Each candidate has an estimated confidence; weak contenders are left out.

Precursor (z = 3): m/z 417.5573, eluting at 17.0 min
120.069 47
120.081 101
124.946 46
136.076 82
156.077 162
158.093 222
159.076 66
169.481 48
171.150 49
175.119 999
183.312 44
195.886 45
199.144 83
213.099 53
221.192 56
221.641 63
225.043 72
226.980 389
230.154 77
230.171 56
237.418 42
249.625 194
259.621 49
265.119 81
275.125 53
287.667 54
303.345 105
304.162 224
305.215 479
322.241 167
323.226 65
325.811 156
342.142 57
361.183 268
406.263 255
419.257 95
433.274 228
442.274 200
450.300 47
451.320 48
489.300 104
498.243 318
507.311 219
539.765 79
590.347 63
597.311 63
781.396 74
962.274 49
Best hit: (+304.21)-TTM(+15.99)VHGER
P(correct): 0.99
PTMs: a TMTpro tag on the N-terminus and oxidation on M3 | Elemental formula: C45[13C]7H88N14[15N]2O17S | Calculated mass: 1249.6410 Da | Error: +7.3 ppm | Matched intensity: 53% | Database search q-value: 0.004 | Protein: Ankyrin 2 (Ank2, F1M5N3) | Neutral mass: 1249.650 Da
Annotated peaks: 175.119 (y1), 305.215 (intact tag), 498.243 (y4), 361.183 (y3), 406.263 (b1), 304.162 (y2), 158.093 (y1-NH3), 507.311 (b2), 249.625 (y4++), 489.300 (b2-H2O), 781.396 (y7-CH4SO), 597.311 (y5), 590.347 (b3-CH4SO)

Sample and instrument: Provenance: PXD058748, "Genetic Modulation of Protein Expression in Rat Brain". The sample was taken from Rattus norvegicus. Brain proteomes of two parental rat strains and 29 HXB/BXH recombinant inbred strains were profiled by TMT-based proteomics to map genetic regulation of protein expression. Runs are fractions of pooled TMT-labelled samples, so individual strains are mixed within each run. Digestion: trypsin. Acquisition: HCD on Orbitrap Fusion.